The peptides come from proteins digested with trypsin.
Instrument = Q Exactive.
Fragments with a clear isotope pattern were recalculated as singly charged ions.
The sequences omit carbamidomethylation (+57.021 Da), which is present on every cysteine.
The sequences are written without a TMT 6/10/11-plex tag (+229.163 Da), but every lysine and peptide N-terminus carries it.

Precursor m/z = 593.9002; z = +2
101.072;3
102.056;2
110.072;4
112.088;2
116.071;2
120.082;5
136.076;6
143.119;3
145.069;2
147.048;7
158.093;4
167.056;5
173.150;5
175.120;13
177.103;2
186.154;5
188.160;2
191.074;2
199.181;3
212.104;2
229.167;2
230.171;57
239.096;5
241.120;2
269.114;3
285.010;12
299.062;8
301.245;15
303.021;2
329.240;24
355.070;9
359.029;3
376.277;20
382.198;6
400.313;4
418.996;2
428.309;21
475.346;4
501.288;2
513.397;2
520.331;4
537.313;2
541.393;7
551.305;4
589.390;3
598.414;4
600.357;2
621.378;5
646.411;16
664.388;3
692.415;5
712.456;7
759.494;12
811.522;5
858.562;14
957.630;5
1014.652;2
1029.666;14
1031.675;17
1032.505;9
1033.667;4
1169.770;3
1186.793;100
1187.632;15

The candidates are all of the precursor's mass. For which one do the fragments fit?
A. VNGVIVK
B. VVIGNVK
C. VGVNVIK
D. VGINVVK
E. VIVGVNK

Result: B, VVIGNVK. Compare the matched b and y ions: 6 for A, 12 for B, 4 for C, 6 for D and 8 for E.

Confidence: high, 99%
Assignments: 1186.793 is prec; 230.171 is cleaved tag; 329.240 is b1; 428.309 is b2; 376.277 is y1; 646.411 is y4; 301.245 is a1; 858.562 is y6; 759.494 is y5; 541.393 is b3; 712.456 is b5; 811.522 is b6; 475.346 is y2; 400.313 is a2; 598.414 is b4; 589.390 is y3; 513.397 is a3